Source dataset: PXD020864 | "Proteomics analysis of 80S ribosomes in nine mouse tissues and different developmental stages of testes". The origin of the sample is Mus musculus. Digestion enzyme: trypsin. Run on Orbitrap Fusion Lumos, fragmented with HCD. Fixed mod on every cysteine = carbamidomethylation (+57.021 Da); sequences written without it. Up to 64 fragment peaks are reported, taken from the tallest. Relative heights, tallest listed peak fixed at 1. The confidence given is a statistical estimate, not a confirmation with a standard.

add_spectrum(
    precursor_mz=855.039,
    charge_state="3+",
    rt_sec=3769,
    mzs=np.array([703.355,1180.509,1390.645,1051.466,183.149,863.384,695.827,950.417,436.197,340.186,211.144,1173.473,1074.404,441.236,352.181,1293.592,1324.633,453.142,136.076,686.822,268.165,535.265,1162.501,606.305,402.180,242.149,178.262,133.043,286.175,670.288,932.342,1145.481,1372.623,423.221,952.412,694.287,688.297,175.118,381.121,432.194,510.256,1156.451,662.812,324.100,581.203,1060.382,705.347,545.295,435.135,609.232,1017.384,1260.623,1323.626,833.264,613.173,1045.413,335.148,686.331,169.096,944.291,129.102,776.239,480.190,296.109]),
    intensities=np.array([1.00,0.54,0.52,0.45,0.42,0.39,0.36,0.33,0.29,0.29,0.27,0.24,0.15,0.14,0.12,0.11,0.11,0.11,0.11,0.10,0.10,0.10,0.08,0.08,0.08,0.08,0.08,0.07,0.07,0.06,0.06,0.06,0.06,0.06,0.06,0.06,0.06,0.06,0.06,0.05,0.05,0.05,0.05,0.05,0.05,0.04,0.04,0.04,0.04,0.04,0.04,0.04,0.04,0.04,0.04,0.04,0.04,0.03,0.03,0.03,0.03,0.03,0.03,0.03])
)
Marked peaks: 133.043 imm C(cam), 136.076 imm Y, 169.096 internal PA, 175.118 y1, 183.149 internal PI-CO, 211.144 internal PI, 242.149 b2, 268.165 internal PAV, 296.109 internal CY-CO, 324.100 internal CY, 335.148 y2, 340.186 internal PIE, 352.181 y6²⁺, 381.121 internal CYG, 402.180 b3, 432.194 y7²⁺, 435.135 internal CYE-H2O, 436.197 y3, 441.236 internal PIET, 453.142 internal CYE, 480.190 internal CYGV, 535.265 y4, 581.203 internal QCYE, 606.305 y5, 613.173 internal CYEC, 686.331 y6-NH3, 686.822 y12-H2O²⁺, 688.297 internal PIETSC, 694.287 b5, 695.827 y12²⁺, 703.355 y6, 863.384 y7, 950.417 y8, 1017.384 b7, 1051.466 y9, 1074.404 b8, 1145.481 a9, 1156.451 b9-NH3, 1162.501 y10-H2O, 1173.473 b9, 1180.509 y10, 1293.592 y11, 1372.623 y12-H2O, 1390.645 y12
First choice: LQCYECYGVPIETSCPAVTCR
Certainty: 0.99
Other possibilities: -
Calculated mass: 2562.1011 Da | Precursor neutral mass: 2562.095 Da | Cleavage: one end was not made by the enzyme | Order not fixed by the main ion series: L1-Q2, Y4-E5, C6-Y7